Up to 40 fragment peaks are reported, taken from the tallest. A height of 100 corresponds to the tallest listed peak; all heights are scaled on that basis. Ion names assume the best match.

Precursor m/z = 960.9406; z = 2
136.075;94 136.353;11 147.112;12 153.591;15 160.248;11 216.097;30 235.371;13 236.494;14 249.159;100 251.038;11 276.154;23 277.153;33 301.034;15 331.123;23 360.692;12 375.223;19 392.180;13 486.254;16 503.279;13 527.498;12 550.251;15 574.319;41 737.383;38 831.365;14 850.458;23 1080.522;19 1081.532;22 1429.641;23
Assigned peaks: 147.112: y1; 276.154: y2; 375.223: y3; 503.279: y4; 574.319: y5; 737.383: y6; 850.458: y7; 1080.522: y9; 1429.641: y12; 277.153: b2; 486.254: y4-NH3; 249.159: a2; 216.097: SQ internal; 331.123: SQD internal; 392.180: DIY internal; 136.075: immonium Y; 1081.532: y9 iso1
Likeliest peptide: YLSQDSFDDIYAQVEK
Conf.: 99%
Lower-ranked matches: none
Modifications: none
Molecular formula: C86H125N19O31
Calculated mass: 1919.8789 Da
Share of listed intensity explained: 79%
Protein: S23 ribosomal protein (NITMOv2_3511, A0A0K2GG34)
Protein positions: 91-106
Observed mass: 1919.867 Da
Order not shown by the fragments: Y1-L2, S3-Q4, D5-F7

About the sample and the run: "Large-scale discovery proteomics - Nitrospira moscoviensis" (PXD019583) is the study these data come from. Sampled organism(s): Nitrospira moscoviensis. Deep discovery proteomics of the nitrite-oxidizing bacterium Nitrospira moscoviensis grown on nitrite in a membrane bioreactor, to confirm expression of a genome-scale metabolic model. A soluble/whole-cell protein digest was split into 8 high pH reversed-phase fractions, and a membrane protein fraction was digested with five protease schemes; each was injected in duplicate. The sample: run type: fraction series; strain: M-1; genome: NZ_CP011801.1; material: cells; medium: NOB mineral salts medium with nitrite; setting: membrane bioreactor, steady state; extract: soluble protein fraction, high pH reversed-phase fractionated; fraction: high pH fraction 8. Enzymatic digestion was performed using trypsin. What were the spectra measured on? Q Exactive.